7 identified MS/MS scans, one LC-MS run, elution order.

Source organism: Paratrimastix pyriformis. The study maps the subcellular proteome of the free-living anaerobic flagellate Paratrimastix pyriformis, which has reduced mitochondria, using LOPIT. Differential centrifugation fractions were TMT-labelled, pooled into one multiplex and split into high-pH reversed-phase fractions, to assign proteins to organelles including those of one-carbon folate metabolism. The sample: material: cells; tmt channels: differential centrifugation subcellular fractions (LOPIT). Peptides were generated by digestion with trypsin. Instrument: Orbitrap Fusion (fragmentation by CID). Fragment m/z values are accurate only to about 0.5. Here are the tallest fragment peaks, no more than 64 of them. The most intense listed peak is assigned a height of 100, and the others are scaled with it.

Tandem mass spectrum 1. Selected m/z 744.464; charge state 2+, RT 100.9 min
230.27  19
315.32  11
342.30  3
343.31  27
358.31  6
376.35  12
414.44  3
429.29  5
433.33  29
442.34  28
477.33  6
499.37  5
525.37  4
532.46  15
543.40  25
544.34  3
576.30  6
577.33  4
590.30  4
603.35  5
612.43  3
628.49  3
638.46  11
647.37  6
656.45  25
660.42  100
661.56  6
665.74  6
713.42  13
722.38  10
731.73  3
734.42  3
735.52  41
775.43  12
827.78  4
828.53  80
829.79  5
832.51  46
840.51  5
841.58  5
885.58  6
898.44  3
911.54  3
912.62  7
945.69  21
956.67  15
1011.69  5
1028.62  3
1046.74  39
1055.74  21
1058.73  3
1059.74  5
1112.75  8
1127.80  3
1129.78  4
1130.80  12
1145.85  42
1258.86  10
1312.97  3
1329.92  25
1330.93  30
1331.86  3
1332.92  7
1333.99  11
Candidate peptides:
1) (+229.16)-IVTLGDGAVGK(+229.16) - 99%
Mods: a TMT 6/10/11-plex tag on the N-terminus and a TMT 6/10/11-plex tag on K11
Chemical formula: C61[13C]8H120N14[15N]2O19
Order not fixed by the main ion series: none
Labelled peaks:
230.27  19 [?]
315.32  11 [a1]
342.30  3 [?]
343.31  27 [b1]
358.31  6 [y1-H2O]
376.35  12 [y1]
414.44  3 [a2]
429.29  5 [?]
433.33  29 [y2]
442.34  28 [b2]
477.33  6 [?]
499.37  5 [?]
525.37  4 [b3-H2O]
532.46  15 [y3]
543.40  25 [b3]
544.34  3 [b3 isotope]
576.30  6 [?]
577.33  4 [?]
590.30  4 [?]
603.35  5 [y4]
612.43  3 [?]
628.49  3 [a4]
638.46  11 [b4-H2O]
647.37  6 [?]
656.45  25 [b4]
660.42  100 [y5]
661.56  6 [y5 isotope]
665.74  6 [?]
713.42  13 [b5]
722.38  10 [?]
731.73  3 [?]
734.42  3 [?]
735.52  41 [precursor-H2O++]
775.43  12 [y6]
827.78  4 [?]
828.53  80 [b6]
829.79  5 [?]
832.51  46 [y7]
840.51  5 [?]
841.58  5 [?]
885.58  6 [b7]
898.44  3 [?]
911.54  3 [?]
912.62  7 [?]
945.69  21 [y8]
956.67  15 [b8]
1011.69  5 [?]
1028.62  3 [y9-H2O]
1046.74  39 [y9]
1055.74  21 [b9]
1058.73  3 [?]
1059.74  5 [?]
1112.75  8 [b10]
1127.80  3 [y10-H2O]
1129.78  4 [?]
1130.80  12 [?]
1145.85  42 [y10]
1258.86  10 [?]
1312.97  3 [?]
1329.92  25 [?]
1330.93  30 [?]
1331.86  3 [?]
1332.92  7 [?]
1333.99  11 [?]

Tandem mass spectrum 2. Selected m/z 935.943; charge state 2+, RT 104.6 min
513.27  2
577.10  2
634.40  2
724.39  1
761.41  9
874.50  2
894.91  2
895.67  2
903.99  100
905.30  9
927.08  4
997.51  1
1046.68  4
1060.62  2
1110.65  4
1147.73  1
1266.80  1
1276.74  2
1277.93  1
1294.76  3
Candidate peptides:
1) (+229.16)-QC(+57.02)QDIWSFPM(+15.99)TGR - 90%
Mods: a TMT 6/10/11-plex tag on the N-terminus, carbamidomethylation on C2 and oxidation on M10
Chemical formula: C78[13C]4H124N21[15N]O24S2
Order not fixed by the main ion series: Q1-D4, S7-F8, P9-R13
Labelled peaks:
513.27  2 [?]
577.10  2 [?]
634.40  2 [?]
724.39  1 [?]
761.41  9 [b4]
874.50  2 [b5]
894.91  2 [?]
895.67  2 [?]
903.99  100 [?]
905.30  9 [?]
927.08  4 [precursor-H2O++]
997.51  1 [?]
1046.68  4 [?]
1060.62  2 [b6]
1110.65  4 [y9]
1147.73  1 [?]
1266.80  1 [?]
1276.74  2 [b8-H2O]
1277.93  1 [b8-H2O isotope]
1294.76  3 [b8]

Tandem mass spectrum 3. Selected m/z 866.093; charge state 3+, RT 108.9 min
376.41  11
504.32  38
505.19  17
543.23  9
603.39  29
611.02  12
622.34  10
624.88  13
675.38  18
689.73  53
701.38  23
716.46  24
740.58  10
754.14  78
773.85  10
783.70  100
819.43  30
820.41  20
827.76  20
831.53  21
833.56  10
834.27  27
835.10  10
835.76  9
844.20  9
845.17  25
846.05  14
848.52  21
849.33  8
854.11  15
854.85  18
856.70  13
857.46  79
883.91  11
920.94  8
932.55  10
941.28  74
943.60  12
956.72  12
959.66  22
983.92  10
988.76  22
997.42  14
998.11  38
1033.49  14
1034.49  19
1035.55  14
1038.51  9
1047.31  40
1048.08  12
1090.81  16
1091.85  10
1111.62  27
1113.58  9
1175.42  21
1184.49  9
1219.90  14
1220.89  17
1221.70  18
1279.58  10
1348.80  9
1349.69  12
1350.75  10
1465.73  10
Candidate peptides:
1) (+229.16)-DVVFC(+57.02)C(+57.02)THEEMQDLVQK(+229.16) - 99%
Mods: a TMT 6/10/11-plex tag on the N-terminus, carbamidomethylation on C5, carbamidomethylation on C6 and a TMT 6/10/11-plex tag on K17
Chemical formula: C105[13C]8H180N26[15N]2O35S3
Order not fixed by the main ion series: D1-V3, F4-H8
Labelled peaks:
376.41  11 [y1]
504.32  38 [y2]
505.19  17 [y2 isotope]
543.23  9 [b3]
603.39  29 [y3]
611.02  12 [?]
622.34  10 [?]
624.88  13 [b8++]
675.38  18 [?]
689.73  53 [b9++]
701.38  23 [?]
716.46  24 [y4]
740.58  10 [?]
754.14  78 [b10++]
773.85  10 [?]
783.70  100 [?]
819.43  30 [b11++]
820.41  20 [?]
827.76  20 [?]
831.53  21 [y5]
833.56  10 [?]
834.27  27 [?]
835.10  10 [?]
835.76  9 [?]
844.20  9 [?]
845.17  25 [?]
846.05  14 [?]
848.52  21 [?]
849.33  8 [?]
854.11  15 [?]
854.85  18 [?]
856.70  13 [?]
857.46  79 [?]
883.91  11 [?]
920.94  8 [?]
932.55  10 [?]
941.28  74 [b13++]
943.60  12 [?]
956.72  12 [?]
959.66  22 [y6]
983.92  10 [?]
988.76  22 [?]
997.42  14 [b14++]
998.11  38 [?]
1033.49  14 [?]
1034.49  19 [?]
1035.55  14 [?]
1038.51  9 [?]
1047.31  40 [b15++]
1048.08  12 [?]
1090.81  16 [?]
1091.85  10 [?]
1111.62  27 [?]
1113.58  9 [?]
1175.42  21 [?]
1184.49  9 [?]
1219.90  14 [?]
1220.89  17 [?]
1221.70  18 [?]
1279.58  10 [?]
1348.80  9 [y9]
1349.69  12 [?]
1350.75  10 [?]
1465.73  10 [?]

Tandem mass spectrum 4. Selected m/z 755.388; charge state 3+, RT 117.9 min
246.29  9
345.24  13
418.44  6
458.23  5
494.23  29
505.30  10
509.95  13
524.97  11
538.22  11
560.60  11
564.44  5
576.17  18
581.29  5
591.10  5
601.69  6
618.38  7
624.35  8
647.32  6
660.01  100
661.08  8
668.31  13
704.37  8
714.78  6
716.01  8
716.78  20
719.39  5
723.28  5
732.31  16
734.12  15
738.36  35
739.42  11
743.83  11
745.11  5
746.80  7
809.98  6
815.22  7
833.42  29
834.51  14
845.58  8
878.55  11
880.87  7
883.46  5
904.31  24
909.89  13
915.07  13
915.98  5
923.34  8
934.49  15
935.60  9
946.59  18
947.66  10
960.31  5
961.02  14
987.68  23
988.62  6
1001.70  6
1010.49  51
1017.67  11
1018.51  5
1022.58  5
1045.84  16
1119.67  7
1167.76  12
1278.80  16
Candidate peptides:
1) (+229.16)-GSC(+57.02)GFPVGGAQAITNC(+57.02)LVAR - 99%
Mods: a TMT 6/10/11-plex tag on the N-terminus, carbamidomethylation on C3 and carbamidomethylation on C16
Chemical formula: C93[13C]4H159N28[15N]O29S2
Order not fixed by the main ion series: G1-F5, P6-V7
Labelled peaks:
246.29  9 [y2]
345.24  13 [y3]
418.44  6 [?]
458.23  5 [y4]
494.23  29 [?]
505.30  10 [?]
509.95  13 [?]
524.97  11 [b9++]
538.22  11 [?]
560.60  11 [b10++]
564.44  5 [y10-H2O++]
576.17  18 [?]
581.29  5 [?]
591.10  5 [?]
601.69  6 [?]
618.38  7 [y5]
624.35  8 [b11++]
647.32  6 [?]
660.01  100 [b12++]
661.08  8 [?]
668.31  13 [?]
704.37  8 [?]
714.78  6 [?]
716.01  8 [?]
716.78  20 [b13++]
719.39  5 [?]
723.28  5 [?]
732.31  16 [y6]
734.12  15 [?]
738.36  35 [b5]
739.42  11 [b5 isotope]
743.83  11 [?]
745.11  5 [?]
746.80  7 [?]
809.98  6 [?]
815.22  7 [?]
833.42  29 [y7]
834.51  14 [y7 isotope]
845.58  8 [?]
878.55  11 [?]
880.87  7 [?]
883.46  5 [?]
904.31  24 [b16++]
909.89  13 [?]
915.07  13 [?]
915.98  5 [?]
923.34  8 [?]
934.49  15 [b7]
935.60  9 [b7 isotope]
946.59  18 [y8]
947.66  10 [y8 isotope]
960.31  5 [?]
961.02  14 [?]
987.68  23 [?]
988.62  6 [?]
1001.70  6 [?]
1010.49  51 [b18++]
1017.67  11 [y9]
1018.51  5 [y9 isotope]
1022.58  5 [?]
1045.84  16 [b19++]
1119.67  7 [b10]
1167.76  12 [?]
1278.80  16 [?]

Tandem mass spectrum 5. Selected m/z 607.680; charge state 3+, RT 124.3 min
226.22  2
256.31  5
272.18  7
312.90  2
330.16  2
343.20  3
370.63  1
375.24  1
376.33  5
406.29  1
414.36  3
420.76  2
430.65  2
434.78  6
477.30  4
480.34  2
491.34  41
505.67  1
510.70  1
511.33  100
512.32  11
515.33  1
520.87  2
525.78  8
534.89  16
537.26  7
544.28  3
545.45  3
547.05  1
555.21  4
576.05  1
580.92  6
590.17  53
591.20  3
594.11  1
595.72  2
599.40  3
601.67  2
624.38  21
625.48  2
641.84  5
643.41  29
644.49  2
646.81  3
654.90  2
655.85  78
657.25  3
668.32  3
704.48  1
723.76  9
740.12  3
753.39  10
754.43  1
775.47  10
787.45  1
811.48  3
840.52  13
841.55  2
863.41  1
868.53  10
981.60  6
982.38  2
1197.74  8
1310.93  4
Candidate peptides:
1) (+229.16)-AGWVPAGLSEIPAAPR - 99%
Mods: a TMT 6/10/11-plex tag on the N-terminus
Chemical formula: C81[13C]4H134N21[15N]O22
Order not fixed by the main ion series: A1-W3, P5-A6, P15-R16
Labelled peaks:
226.22  2 [?]
256.31  5 [y5++]
272.18  7 [y2]
312.90  2 [?]
330.16  2 [a2]
343.20  3 [y3]
370.63  1 [?]
375.24  1 [?]
376.33  5 [?]
406.29  1 [?]
414.36  3 [y4]
420.76  2 [y8++]
430.65  2 [?]
434.78  6 [?]
477.30  4 [y9++]
480.34  2 [?]
491.34  41 [b8++]
505.67  1 [?]
510.70  1 [?]
511.33  100 [y5]
512.32  11 [y5 isotope]
515.33  1 [?]
520.87  2 [?]
525.78  8 [?]
534.89  16 [b9++]
537.26  7 [?]
544.28  3 [b3]
545.45  3 [?]
547.05  1 [?]
555.21  4 [?]
576.05  1 [?]
580.92  6 [y12-H2O++]
590.17  53 [y12++]
591.20  3 [?]
594.11  1 [?]
595.72  2 [?]
599.40  3 [b10++]
601.67  2 [?]
624.38  21 [y6]
625.48  2 [y6 isotope]
641.84  5 [?]
643.41  29 [b4]
644.49  2 [b4 isotope]
646.81  3 [?]
654.90  2 [?]
655.85  78 [b11++]
657.25  3 [?]
668.32  3 [?]
704.48  1 [?]
723.76  9 [y14-H2O++ or y14-NH3++]
740.12  3 [b13++]
753.39  10 [y7]
754.43  1 [y7 isotope]
775.47  10 [b14++]
787.45  1 [?]
811.48  3 [b6]
840.52  13 [y8]
841.55  2 [y8 isotope]
863.41  1 [?]
868.53  10 [b7]
981.60  6 [b8]
982.38  2 [?]
1197.74  8 [b10]
1310.93  4 [?]

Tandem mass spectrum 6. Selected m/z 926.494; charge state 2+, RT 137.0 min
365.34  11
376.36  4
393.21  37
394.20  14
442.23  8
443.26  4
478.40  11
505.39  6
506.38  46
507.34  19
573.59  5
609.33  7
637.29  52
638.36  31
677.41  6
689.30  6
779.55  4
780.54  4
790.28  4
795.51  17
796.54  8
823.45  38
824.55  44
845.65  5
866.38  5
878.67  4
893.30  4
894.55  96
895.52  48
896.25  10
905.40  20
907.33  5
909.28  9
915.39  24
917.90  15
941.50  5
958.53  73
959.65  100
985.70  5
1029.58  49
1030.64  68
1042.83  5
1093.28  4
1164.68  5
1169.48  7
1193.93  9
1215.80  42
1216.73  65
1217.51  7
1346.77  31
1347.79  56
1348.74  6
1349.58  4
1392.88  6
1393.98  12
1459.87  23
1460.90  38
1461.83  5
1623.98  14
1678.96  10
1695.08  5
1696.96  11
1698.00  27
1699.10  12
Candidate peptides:
1) (+229.16)-YIMWAPTASAAWVR - 99%
Mods: a TMT 6/10/11-plex tag on the N-terminus
Chemical formula: C85[13C]4H131N20[15N]O20S
Order not fixed by the main ion series: P6-A8, S9-A11, W12-R14
Labelled peaks:
365.34  11 [a1]
376.36  4 [?]
393.21  37 [b1]
394.20  14 [b1 isotope]
442.23  8 [y3-H2O]
443.26  4 [?]
478.40  11 [a2]
505.39  6 [?]
506.38  46 [b2]
507.34  19 [b2 isotope]
573.59  5 [?]
609.33  7 [a3]
637.29  52 [b3]
638.36  31 [?]
677.41  6 [?]
689.30  6 [y6]
779.55  4 [?]
780.54  4 [?]
790.28  4 [?]
795.51  17 [a4]
796.54  8 [?]
823.45  38 [b4]
824.55  44 [?]
845.65  5 [?]
866.38  5 [a5]
878.67  4 [?]
893.30  4 [?]
894.55  96 [b5]
895.52  48 [b5 isotope]
896.25  10 [?]
905.40  20 [?]
907.33  5 [?]
909.28  9 [?]
915.39  24 [?]
917.90  15 [?]
941.50  5 [y9-NH3]
958.53  73 [y9]
959.65  100 [?]
985.70  5 [?]
1029.58  49 [y10]
1030.64  68 [?]
1042.83  5 [?]
1093.28  4 [?]
1164.68  5 [?]
1169.48  7 [?]
1193.93  9 [?]
1215.80  42 [y11]
1216.73  65 [?]
1217.51  7 [?]
1346.77  31 [y12]
1347.79  56 [?]
1348.74  6 [?]
1349.58  4 [?]
1392.88  6 [b11]
1393.98  12 [?]
1459.87  23 [y13]
1460.90  38 [?]
1461.83  5 [?]
1623.98  14 [?]
1678.96  10 [?]
1695.08  5 [?]
1696.96  11 [?]
1698.00  27 [?]
1699.10  12 [?]

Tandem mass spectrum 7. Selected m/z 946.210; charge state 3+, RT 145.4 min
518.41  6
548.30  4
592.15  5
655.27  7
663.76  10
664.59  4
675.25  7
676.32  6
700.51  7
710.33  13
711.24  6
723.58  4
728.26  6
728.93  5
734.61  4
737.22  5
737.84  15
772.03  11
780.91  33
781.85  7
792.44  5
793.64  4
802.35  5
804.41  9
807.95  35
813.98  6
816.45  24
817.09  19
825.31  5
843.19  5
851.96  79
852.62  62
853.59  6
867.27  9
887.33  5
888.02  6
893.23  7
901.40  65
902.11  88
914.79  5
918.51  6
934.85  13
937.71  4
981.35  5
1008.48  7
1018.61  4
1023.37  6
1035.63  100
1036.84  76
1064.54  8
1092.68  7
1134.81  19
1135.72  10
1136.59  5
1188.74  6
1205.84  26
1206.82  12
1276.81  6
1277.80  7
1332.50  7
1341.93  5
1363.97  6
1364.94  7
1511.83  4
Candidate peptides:
1) (+229.16)-IK(+229.16)PALGGSGSFSAAVPLDQFFIR - 99%
Mods: a TMT 6/10/11-plex tag on the N-terminus and a TMT 6/10/11-plex tag on K2
Chemical formula: C127[13C]8H212N30[15N]2O34
Order not fixed by the main ion series: I1-K2, P3-S8, G9-S10, P16-D18, Q19-R23
Labelled peaks:
518.41  6 [y8++]
548.30  4 [?]
592.15  5 [b8++]
655.27  7 [?]
663.76  10 [b10++]
664.59  4 [?]
675.25  7 [?]
676.32  6 [?]
700.51  7 [b2]
710.33  13 [y5]
711.24  6 [y5 isotope]
723.58  4 [?]
728.26  6 [?]
728.93  5 [?]
734.61  4 [?]
737.22  5 [?]
737.84  15 [b11++]
772.03  11 [b12-H2O++]
780.91  33 [b12++]
781.85  7 [?]
792.44  5 [?]
793.64  4 [?]
802.35  5 [?]
804.41  9 [?]
807.95  35 [b13-H2O++ or b13-NH3++]
813.98  6 [?]
816.45  24 [b13++]
817.09  19 [?]
825.31  5 [?]
843.19  5 [?]
851.96  79 [b14++]
852.62  62 [?]
853.59  6 [?]
867.27  9 [?]
887.33  5 [?]
888.02  6 [?]
893.23  7 [?]
901.40  65 [b15++]
902.11  88 [?]
914.79  5 [?]
918.51  6 [?]
934.85  13 [?]
937.71  4 [?]
981.35  5 [?]
1008.48  7 [?]
1018.61  4 [y8-NH3]
1023.37  6 [?]
1035.63  100 [y8]
1036.84  76 [?]
1064.54  8 [?]
1092.68  7 [?]
1134.81  19 [y9]
1135.72  10 [y9 isotope]
1136.59  5 [?]
1188.74  6 [y10-NH3]
1205.84  26 [y10]
1206.82  12 [y10 isotope]
1276.81  6 [y11]
1277.80  7 [?]
1332.50  7 [?]
1341.93  5 [?]
1363.97  6 [y12]
1364.94  7 [?]
1511.83  4 [?]